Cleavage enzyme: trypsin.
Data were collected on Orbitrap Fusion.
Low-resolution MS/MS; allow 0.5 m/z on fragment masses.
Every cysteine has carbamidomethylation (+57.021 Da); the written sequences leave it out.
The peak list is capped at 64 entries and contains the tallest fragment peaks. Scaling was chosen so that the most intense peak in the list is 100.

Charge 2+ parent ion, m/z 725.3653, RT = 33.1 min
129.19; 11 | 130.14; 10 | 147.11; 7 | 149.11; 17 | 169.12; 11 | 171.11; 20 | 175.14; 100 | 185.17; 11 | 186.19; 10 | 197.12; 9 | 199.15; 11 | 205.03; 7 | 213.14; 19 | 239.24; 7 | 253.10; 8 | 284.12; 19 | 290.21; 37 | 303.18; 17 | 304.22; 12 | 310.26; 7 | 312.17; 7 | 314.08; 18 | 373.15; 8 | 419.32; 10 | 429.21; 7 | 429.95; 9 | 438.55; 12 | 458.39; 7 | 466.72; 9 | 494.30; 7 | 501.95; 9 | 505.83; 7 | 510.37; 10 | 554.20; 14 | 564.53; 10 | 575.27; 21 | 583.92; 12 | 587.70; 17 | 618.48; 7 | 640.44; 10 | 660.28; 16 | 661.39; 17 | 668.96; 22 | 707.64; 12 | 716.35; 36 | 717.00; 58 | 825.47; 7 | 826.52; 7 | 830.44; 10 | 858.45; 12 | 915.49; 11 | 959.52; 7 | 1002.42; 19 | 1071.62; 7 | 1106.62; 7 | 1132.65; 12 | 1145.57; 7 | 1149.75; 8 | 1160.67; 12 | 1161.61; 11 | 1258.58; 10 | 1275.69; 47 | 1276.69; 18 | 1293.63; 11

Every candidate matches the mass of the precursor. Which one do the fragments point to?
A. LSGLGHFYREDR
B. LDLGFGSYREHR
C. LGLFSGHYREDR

Answer: C
The number of matched b and y ions is 8 for A, 4 for B and 14 for C.

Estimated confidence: 99%
Explained peaks: b2 at 171.11, y1 at 175.14, b3 at 284.12, y2 at 290.21, y3 at 419.32, y7++ at 466.72, y8++ at 510.37, y4 or b6 at 575.27, y9++ at 583.92, y10++ at 640.44, y11++ at 668.96, precursor-H2O++ at 716.35, y6-NH3 or b8-NH3 at 858.45, y8-NH3 at 1002.42, b10 at 1160.67, b10 iso1 at 1161.61, b11-NH3 at 1258.58, b11 at 1275.69, b11 iso1 at 1276.69